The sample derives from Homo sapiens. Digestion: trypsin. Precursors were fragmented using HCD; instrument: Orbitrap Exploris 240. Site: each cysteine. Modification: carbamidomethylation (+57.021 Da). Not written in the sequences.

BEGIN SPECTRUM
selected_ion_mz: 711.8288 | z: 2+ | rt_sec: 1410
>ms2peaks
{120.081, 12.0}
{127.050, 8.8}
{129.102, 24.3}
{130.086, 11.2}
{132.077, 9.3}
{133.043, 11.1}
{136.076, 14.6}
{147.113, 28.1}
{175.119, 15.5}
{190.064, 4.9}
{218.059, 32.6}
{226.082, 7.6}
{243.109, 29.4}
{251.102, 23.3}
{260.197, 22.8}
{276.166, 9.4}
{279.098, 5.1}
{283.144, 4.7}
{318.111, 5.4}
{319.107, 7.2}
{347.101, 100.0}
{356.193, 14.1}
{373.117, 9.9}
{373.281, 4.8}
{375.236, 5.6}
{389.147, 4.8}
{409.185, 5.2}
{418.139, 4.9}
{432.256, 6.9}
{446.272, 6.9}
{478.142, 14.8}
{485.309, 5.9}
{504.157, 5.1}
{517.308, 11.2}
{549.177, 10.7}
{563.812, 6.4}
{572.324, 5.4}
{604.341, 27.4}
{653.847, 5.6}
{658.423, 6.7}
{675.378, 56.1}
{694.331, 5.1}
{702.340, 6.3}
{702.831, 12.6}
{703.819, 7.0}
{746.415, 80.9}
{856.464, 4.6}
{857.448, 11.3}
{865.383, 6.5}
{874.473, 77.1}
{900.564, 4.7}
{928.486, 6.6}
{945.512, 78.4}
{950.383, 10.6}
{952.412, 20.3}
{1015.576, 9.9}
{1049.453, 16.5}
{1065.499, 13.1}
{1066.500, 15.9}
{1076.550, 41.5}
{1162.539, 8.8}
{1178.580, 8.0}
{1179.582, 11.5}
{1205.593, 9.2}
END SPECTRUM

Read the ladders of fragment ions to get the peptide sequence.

Precursor (2+) at m/z 711.8288: neutral mass 1421.643 Da.

Start at 19.018 (water plus a proton) and follow the y series from the C-terminus:
y1 175.119: +156.101 = R
y2 276.166: +101.047 = T
y3 375.236: +99.070 = V
y4 446.272: +71.036 = A
y5 517.308: +71.036 = A
y6 604.341: +87.033 = S
y7 675.378: +71.037 = A
y8 746.415: +71.037 = A
y9 874.473: +128.058 = Q
y10 945.512: +71.039 = A
y11 1076.550: +131.038 = M
y12 1205.593: +129.043 = E
MH+ exceeds the last y ion by 217.06, corresponding to perhaps C(+57.02) + G (order unknown)

b series (read from the N-terminus; start 1.007, a proton):
b2 218.059: +217.052 = perhaps C(+57.02) + G (order unknown)
b3 347.101: +129.042 = E
b4 478.142: +131.041 = M
b5 549.177: +71.035 = A

Together the steps give <217.052>EMAQAASAAVTR, with each open stretch written as its mass.

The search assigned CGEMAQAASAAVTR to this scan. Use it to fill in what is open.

- C(cam)G: calculated 217.052, observed 217.052
Whole peptide: calculated 1421.639 Da, measured 1421.643.

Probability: 99%
Identified fragments:
  347.101 b3
  746.415 y8
  945.512 y10
  874.473 y9
  675.378 y7
  1076.550 y11
  218.059 b2
  604.341 y6
  175.119 y1
  478.142 b4
  857.448 y9-NH3
  517.308 y5
  133.043 a1
  549.177 b5
  276.166 y2
  1205.593 y12
  319.107 a3
  446.272 y4
  928.486 y10-NH3
  375.236 y3
  318.111 internal GEM
  190.064 a2
  389.147 internal GEMA
  856.464 y9-H2O